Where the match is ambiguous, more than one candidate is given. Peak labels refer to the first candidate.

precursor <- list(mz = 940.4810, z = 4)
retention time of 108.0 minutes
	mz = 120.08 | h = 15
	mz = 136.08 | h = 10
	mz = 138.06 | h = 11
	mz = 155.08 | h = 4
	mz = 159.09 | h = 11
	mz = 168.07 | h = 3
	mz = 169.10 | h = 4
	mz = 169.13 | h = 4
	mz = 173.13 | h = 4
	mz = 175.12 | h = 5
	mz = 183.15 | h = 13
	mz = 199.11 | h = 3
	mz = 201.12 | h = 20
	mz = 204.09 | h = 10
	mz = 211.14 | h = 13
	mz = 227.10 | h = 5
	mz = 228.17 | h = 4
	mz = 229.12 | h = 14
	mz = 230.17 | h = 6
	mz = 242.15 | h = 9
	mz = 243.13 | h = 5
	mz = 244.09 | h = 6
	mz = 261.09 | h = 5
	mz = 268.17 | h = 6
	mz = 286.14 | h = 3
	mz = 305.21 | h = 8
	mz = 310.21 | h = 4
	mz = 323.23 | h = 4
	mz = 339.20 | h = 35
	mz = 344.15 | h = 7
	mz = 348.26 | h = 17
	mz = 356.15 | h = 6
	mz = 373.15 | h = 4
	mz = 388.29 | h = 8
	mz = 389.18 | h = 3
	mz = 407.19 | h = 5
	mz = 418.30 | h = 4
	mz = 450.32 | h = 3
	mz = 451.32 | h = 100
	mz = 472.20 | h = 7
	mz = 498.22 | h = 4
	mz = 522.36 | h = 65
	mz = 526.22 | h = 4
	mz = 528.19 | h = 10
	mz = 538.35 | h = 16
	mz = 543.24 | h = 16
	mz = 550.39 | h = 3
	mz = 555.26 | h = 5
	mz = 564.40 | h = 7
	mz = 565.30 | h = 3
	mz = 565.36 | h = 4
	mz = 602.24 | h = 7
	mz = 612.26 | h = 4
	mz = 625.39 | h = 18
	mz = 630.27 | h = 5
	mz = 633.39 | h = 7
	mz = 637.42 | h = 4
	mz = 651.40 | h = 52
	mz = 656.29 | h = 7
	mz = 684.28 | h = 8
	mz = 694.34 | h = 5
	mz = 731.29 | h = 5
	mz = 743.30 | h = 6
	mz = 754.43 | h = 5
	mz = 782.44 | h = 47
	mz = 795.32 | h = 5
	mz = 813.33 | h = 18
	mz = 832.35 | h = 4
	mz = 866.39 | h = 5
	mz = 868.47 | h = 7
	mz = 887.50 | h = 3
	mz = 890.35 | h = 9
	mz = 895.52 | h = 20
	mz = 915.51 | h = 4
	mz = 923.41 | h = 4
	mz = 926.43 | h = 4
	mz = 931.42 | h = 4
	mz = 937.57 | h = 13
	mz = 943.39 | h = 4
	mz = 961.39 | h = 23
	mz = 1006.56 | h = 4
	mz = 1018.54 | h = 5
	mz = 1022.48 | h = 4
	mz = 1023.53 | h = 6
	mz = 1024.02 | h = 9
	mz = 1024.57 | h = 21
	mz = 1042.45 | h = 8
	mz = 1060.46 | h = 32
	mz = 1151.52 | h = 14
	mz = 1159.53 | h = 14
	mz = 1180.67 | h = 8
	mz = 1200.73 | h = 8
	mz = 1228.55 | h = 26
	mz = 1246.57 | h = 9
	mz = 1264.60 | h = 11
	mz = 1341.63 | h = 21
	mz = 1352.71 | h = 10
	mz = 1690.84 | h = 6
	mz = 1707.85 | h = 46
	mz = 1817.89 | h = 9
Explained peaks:
m/z 183.15: int. LP-CO
m/z 199.11: int. PE-CO
m/z 201.12: a2
m/z 211.14: int. LP
m/z 227.10: int. PE
m/z 229.12: b2
m/z 242.15: int. LQ
m/z 243.13: int. EL
m/z 244.09: int. DQ
m/z 261.09: int. ME
m/z 268.17: int. GLP
m/z 286.14: int. GVE
m/z 305.21: intact tag
m/z 339.20: int. PLQ
m/z 344.15: b3
m/z 356.15: int. PEE
m/z 451.32: y1
m/z 472.20: b4
m/z 522.36: y2
m/z 526.22: b5-NH3
m/z 528.19: int. PEEGD
m/z 543.24: b5
m/z 565.30: int. PLQPE
m/z 612.26: b6-H2O
m/z 630.27: b6
m/z 633.39: y3-H2O
m/z 651.40: y3
m/z 694.34: int. PLQPEE
m/z 743.30: b7-H2O
m/z 782.44: y4
m/z 890.35: b8
m/z 895.52: y5
m/z 943.39: b9-H2O
m/z 961.39: b9
m/z 1006.56: y6-H2O
m/z 1023.53: y16++
m/z 1024.57: y6
m/z 1042.45: b10-H2O
m/z 1060.46: b10
m/z 1159.53: b11
m/z 1180.67: y8
m/z 1228.55: b12-H2O
m/z 1246.57: b12
m/z 1341.63: b13-H2O
m/z 1352.71: y10
m/z 1707.85: y13
m/z 1817.89: y14-H2O
Best hit: DLDQASMEAVVSLLAGLPLQPEEGDGVELMEAK[TMTpro] 99%
Modified residues: a TMTpro tag on K33
Formula: C156[13C]7H269N37[15N]2O57S2
Precursor error: -0.5 ppm
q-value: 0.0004
Protein's organism: Rattus norvegicus
Measured neutral mass: 3757.895 Da
Stretches of unproven order: D1-L2, M7-E8, L13-L17, P18-Q20, P21-E23, G24-D25, G26-V27

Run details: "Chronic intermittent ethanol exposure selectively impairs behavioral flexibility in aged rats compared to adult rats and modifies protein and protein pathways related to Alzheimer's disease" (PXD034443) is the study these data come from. In terms of species, the sample is from Rattus norvegicus. Sample conditions: material: hippocampus; time: young adult (8 weeks old at start); tmt mix: ethanol gavage and water gavage rats; fraction: 22. The protein sample was treated with trypsin for digestion. Acquisition was done on Q Exactive HF.